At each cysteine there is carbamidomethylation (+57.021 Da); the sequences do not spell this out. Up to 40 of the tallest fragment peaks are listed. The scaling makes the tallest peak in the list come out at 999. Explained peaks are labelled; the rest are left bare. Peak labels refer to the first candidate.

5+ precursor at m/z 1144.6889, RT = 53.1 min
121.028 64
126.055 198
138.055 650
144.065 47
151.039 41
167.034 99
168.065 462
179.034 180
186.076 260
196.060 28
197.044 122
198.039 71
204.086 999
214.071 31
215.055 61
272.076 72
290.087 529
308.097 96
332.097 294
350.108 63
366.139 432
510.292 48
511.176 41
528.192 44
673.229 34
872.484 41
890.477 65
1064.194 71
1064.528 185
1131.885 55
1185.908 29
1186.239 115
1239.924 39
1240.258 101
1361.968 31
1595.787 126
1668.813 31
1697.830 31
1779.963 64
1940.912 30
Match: not identified
Precursor neutral mass: 5718.408 Da

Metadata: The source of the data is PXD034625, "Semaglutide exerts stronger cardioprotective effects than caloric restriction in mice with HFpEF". Sample species: Mus musculus. Sample conditions: material: blood plasma. Protein digestion was performed with trypsin. Which fragmentation method? HCD.